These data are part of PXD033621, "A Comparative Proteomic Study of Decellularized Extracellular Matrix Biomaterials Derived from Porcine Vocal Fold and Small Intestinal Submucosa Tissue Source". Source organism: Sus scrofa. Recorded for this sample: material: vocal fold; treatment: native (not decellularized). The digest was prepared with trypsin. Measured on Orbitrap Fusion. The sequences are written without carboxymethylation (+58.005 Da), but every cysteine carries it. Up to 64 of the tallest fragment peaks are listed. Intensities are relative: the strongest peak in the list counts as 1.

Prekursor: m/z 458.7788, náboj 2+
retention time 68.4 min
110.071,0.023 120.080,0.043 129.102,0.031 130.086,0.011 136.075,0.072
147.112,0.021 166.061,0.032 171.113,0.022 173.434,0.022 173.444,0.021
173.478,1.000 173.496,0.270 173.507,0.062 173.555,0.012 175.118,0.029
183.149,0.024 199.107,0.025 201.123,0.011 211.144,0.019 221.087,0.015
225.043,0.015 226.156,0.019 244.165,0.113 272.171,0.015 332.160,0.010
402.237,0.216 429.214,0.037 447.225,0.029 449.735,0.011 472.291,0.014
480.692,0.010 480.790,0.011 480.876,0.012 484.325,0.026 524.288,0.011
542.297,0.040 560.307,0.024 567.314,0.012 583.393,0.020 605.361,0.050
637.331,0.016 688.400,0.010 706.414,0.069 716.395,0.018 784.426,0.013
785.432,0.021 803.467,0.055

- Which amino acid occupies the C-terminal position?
  K (lysine).

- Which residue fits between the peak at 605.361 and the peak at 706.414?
  The gap is 101.053, which matches threonine (T), residue mass 101.048.

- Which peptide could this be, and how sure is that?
  IPTFTIPK
Confidence: firm, 99%
Not ruled out: n/a

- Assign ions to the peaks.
  - 120.080: Imm-F
- 129.102: y1-H2O
- 130.086: y1-NH3
- 147.112: y1
- 183.149: a2
- 211.144: b2
- 226.156: y2-H2O
- 244.165: y2
- 402.237: y7++
- 447.225: internal-PTFT
- 542.297: b5-H2O
- 560.307: b5
- 605.361: y5
- 688.400: y6-H2O
- 706.414: y6
- 803.467: y7

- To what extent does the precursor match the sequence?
  The calculated m/z equals 458.7788; accordingly, the error equals +0.1 ppm.

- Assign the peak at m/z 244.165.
  The peak at m/z 244.165 is the ion y2, which here means the last 2 residues (PK), charge 1+.

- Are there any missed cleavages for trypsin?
  None were missed.

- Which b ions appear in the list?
  b2 and b5.